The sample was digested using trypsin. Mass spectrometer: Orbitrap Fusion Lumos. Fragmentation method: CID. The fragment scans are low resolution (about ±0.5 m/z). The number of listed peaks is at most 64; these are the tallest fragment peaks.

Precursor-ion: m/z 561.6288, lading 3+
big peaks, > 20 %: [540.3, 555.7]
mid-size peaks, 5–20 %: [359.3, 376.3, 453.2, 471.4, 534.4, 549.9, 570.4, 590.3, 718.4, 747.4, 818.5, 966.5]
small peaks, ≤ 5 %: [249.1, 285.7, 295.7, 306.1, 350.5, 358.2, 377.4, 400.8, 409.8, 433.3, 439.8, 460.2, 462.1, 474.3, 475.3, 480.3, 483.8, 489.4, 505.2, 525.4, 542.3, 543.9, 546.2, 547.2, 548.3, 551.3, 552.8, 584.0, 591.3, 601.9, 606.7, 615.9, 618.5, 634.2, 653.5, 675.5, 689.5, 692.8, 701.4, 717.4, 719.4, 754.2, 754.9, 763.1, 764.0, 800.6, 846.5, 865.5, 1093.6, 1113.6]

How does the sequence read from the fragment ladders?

Precursor neutral mass is 1681.865 Da (m/z 561.6288, charge state 3+).

y series read C-terminus first; origin at water plus a proton (19.018):
y2 306.1: +287.1 = a gap that fits M + R, or T + W (order open)
y3 453.2: +147.1 = F
y4 590.3: +137.1 = H
y5 718.4: +128.1 = Q
y6 865.5: +147.1 = F
y7 966.5: +101.0 = T
What is left from the last y ion to MH+: 716.4 = an unassigned stretch

b ladder as read from the N-terminus, with a proton (1.007) as the base:
b1 358.2: +357.2 = Q with the terminal +229.16
b2 471.4: +113.2 = L/I
b3 570.4: +99.0 = V
b4 717.4: +147.0 = tentatively F, or M(+15.99)
b5 818.5: +101.1 = T
b7 1093.6: +275.1 = a gap that fits C(+57.02) + D, or F + Q, or M(+15.99) + Q (order open)

Reading, N- to C-terminus: [TMT6plex]-QLV<gap 147.0>TFQHF<gap 287.1> (unresolved stretches are given as masses). L = Leu or Ile.

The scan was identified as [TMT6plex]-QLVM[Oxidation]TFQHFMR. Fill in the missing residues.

M[Oxidation] weighs 147.035, for the gap of 147.0.
MR weighs 287.142, for the gap of 287.1.
Peptide mass: 1681.864 Da (calculated).

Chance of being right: 99%
Ions assigned:
555.7	precursor-H2O³⁺
590.3	y4
718.4	y5
570.4	b3
471.4	b2
453.2	y3
966.5	y7
818.5	b5
754.9	b10²⁺
717.4	b4
865.5	y6
615.9	b8²⁺
400.8	b5-H2O²⁺
433.3	y6²⁺
295.7	y4²⁺
358.2	b1
719.4	y5 13C
542.3	a3
306.1	y2
409.8	b5²⁺
591.3	y4 13C
1093.6	b7